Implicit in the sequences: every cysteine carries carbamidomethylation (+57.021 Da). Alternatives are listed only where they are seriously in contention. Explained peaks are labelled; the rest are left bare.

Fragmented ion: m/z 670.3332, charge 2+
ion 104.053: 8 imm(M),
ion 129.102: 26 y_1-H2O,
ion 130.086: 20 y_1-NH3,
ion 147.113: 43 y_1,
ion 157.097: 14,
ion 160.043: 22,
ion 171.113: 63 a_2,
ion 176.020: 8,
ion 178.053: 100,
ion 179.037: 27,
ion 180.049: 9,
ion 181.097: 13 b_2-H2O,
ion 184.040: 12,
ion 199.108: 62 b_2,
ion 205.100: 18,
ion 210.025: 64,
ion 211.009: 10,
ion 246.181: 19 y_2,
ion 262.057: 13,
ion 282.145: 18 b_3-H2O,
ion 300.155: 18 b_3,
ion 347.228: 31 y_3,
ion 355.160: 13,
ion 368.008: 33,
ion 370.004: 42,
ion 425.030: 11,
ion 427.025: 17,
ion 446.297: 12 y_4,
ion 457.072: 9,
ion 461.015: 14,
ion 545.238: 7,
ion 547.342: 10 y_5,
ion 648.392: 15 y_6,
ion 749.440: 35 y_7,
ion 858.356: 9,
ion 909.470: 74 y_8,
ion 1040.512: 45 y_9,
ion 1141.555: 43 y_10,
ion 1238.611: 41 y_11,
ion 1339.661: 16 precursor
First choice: TPTMCTTTVTVK
Certainty: near certain
Also possible: -
Modifications: only the fixed ones
Calculated monoisotopic mass: 1338.6523 Da
Error: -0.4 ppm
Explained intensity: 57%
Bond coverage: 11 of 11
Source protein: Desmocollin-1 (DSC1, Q08554)
Position in protein: 450-461
Protein's organism: Homo sapiens
Cleavage: one end was not made by the enzyme
Stretches of unproven order: none

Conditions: The sample derives from Homo sapiens. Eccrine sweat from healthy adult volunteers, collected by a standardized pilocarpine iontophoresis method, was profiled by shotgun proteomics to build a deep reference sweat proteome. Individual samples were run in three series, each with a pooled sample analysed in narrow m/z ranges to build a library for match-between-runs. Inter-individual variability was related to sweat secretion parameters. Sample conditions: material: eccrine sweat; clinical group: healthy. For digestion, trypsin was used. Mass spectrometer: Q Exactive Plus. Fragments with a clear isotope pattern were recalculated as singly charged ions.